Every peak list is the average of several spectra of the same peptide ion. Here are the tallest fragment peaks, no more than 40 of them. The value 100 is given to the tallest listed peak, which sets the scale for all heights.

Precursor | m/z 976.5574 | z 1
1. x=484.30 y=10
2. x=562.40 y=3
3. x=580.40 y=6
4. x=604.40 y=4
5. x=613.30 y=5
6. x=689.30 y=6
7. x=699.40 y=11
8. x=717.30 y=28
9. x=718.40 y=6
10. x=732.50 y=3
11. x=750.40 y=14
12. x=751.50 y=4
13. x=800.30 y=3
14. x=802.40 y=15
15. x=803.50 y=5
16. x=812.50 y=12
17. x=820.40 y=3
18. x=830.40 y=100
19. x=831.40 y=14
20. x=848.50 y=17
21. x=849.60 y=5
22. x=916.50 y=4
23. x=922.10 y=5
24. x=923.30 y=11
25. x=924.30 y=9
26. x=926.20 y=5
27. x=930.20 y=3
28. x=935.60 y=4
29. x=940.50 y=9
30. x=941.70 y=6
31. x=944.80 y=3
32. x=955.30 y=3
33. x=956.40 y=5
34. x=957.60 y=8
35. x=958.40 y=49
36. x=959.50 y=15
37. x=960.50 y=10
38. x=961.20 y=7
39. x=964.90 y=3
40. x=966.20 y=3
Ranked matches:
- LLHESHLK [near certain]
Calculated monoisotopic mass: 975.5502 Da
Share of listed intensity explained: 60%
Cleavages seen: 4 of 7
Fragment ions: 484.30 (y4+), 699.40 (b6-H2O+), 717.30 (b6+), 718.40 (b6+ isotope), 750.40 (y6+), 751.50 (y6+ isotope), 802.40 (a7+), 812.50 (b7-H2O+), 830.40 (b7+), 831.40 (b7+ isotope), 958.40 (precursor-H2O+)

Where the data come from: The sample was obtained from Rattus norvegicus. Acquired with CID fragmentation. Expect fragment mass errors of up to 0.5 m/z.